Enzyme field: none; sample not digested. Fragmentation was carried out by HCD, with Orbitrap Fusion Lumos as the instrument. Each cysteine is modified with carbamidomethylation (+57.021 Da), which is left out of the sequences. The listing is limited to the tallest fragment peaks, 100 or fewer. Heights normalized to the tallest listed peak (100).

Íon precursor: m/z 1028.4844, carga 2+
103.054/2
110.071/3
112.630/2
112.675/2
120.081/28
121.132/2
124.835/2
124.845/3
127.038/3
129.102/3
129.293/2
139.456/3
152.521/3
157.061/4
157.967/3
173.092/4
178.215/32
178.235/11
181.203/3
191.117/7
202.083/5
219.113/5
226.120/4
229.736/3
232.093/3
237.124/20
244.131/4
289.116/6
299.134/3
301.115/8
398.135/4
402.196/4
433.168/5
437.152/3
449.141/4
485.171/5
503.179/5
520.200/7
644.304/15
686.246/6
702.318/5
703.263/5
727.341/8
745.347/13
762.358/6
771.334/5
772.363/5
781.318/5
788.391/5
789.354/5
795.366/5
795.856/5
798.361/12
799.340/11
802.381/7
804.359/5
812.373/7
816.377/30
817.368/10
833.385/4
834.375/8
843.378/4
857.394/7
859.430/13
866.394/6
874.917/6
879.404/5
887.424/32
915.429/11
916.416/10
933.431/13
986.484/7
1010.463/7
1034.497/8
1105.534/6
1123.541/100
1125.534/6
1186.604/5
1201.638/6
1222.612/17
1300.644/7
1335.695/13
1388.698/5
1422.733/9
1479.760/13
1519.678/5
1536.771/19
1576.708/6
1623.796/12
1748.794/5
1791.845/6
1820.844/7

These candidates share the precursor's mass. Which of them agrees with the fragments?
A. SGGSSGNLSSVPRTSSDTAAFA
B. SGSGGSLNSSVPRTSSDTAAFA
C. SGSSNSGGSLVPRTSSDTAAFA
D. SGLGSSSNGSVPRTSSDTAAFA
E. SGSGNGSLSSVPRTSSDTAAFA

C, peptide SGSSNSGGSLVPRTSSDTAAFA. b and y ions that find a matching peak: 13 for A, 13 for B, 17 for C, 10 for D and 11 for E.

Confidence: 99%
Ions assigned:
237.124 → y2
1123.541 → y11
1222.612 → y12
1335.695 → y13
1422.733 → y14
1479.760 → y15
1536.771 → y16
1623.796 → y17
232.093 → b3
433.168 → b5
520.200 → b6
834.375 → b10
933.431 → b11
1186.604 → b13
1576.708 → b17
1748.794 → b19
874.917 → b19²⁺
219.113 → y2-H2O
1105.534 → y11-H2O
301.115 → b4-H2O
503.179 → b6-NH3
703.263 → b9-H2O
915.429 → b11-H2O
916.416 → b11-NH3
866.394 → b19-NH3²⁺
173.092 → internal TA
202.083 → internal SN
226.120 → internal TAA-H2O
244.131 → internal TAA
289.116 → internal SSN
644.304 → internal PRTSSD
120.081 → immonium F